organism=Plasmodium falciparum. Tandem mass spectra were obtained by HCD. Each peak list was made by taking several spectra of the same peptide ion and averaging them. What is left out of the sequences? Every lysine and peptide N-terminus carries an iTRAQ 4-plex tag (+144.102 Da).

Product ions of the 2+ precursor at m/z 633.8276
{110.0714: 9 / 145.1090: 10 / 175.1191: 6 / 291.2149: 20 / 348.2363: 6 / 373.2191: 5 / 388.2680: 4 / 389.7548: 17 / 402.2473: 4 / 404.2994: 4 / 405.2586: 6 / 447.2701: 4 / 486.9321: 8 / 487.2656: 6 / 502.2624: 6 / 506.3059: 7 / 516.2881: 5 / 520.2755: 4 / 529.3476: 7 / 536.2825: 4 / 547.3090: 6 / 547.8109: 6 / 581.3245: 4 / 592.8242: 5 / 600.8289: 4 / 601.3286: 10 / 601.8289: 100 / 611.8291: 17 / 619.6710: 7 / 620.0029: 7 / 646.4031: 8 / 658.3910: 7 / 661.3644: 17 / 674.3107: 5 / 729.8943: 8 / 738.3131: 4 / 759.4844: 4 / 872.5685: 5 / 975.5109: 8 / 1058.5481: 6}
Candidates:
1. M(+15.99)STEEIIQR	very likely, 90%
PTMs: oxidation on M1 | Monoisotopic mass: 1265.6407 Da
Explained peaks:
601.8289	prec-CH4SO²⁺
145.1090	intact tag
975.5109	y8
529.3476	y4
658.3910	y5
175.1191	y1
674.3107	b5-CH4SO
738.3131	b5